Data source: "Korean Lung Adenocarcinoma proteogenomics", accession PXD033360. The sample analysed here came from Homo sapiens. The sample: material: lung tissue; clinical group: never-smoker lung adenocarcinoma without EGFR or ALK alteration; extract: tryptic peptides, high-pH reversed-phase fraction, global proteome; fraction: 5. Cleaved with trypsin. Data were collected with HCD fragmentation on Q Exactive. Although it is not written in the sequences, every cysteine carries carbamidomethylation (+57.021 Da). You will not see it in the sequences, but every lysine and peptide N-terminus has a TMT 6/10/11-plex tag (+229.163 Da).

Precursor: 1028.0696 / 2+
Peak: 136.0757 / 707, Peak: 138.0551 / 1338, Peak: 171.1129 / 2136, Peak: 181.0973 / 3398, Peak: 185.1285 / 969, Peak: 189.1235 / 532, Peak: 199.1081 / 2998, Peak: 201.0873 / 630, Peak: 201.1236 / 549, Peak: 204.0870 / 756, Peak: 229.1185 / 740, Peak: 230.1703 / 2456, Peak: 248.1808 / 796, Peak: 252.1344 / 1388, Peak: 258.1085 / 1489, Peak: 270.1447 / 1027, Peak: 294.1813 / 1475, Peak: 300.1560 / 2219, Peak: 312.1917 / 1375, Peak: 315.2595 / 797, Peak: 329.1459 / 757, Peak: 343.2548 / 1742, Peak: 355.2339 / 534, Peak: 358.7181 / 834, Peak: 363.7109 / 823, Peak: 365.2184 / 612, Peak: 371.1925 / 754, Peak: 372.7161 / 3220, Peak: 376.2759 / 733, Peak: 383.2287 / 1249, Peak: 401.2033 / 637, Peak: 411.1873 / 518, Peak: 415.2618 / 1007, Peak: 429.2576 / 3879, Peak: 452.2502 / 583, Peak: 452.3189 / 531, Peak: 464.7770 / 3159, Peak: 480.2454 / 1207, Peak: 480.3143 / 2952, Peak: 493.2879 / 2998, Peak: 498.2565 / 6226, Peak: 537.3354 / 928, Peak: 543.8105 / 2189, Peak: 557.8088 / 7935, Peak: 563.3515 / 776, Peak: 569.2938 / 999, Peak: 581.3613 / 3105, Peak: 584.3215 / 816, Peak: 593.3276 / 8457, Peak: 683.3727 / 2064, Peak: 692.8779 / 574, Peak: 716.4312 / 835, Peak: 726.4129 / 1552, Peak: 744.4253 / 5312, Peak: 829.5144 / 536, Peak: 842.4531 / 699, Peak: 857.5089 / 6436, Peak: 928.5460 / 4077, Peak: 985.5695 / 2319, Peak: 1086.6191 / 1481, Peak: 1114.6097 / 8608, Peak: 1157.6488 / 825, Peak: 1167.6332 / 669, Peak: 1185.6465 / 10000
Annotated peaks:
189.1235: y2 +AV
343.2548: b1 +L
480.3143: b2 +H
581.3613: b3 +T
744.4253: b4 +Y
857.5089: b5 +L
928.5460: b6 +A
985.5695: b7 +G
1114.6097: b8 +E
1185.6465: b9 +A
593.3276: b9++
171.1129: y2-H2O
355.2339: y4-H2O
563.3515: b3-H2O
726.4129: b4-H2O
1167.6332: b9-H2O
584.3215: b9-H2O++
683.3727: b11-H2O++
315.2595: a1
452.3189: a2
716.4312: a4
829.5144: a5
1086.6191: a8
1157.6488: a9
181.0973: int. PT-H2O
185.1285: int. LA
199.1081: int. PT
201.0873: int. EA
201.1236: int. DL-CO
229.1185: int. DL
252.1344: int. APT-H2O
258.1085: int. AGE
270.1447: int. APT
294.1813: int. PTL-H2O
300.1560: int. LAD
312.1917: int. PTL
329.1459: int. AGEA
371.1925: int. LAGE
383.2287: int. APTL
401.2033: int. TLAD
498.2565: int. PTLAD
136.0757: imm. Y
230.1703: intact tag
Sequence: LHTYLAGEAPTLADLAAV (prob. 99%)
Modifications: only the fixed ones
Monoisotopic mass: 2054.1251 Da
Mass error: -0.2 ppm
Share of listed intensity explained: 73%
Cleavages seen: 10 of 17
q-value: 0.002
From protein: Valine--tRNA ligase (VARS1, P26640)
Protein positions: 148-165
Species: Homo sapiens
Termini: one end was not made by the enzyme
Order not shown by the fragments: P10-A16, A17-V18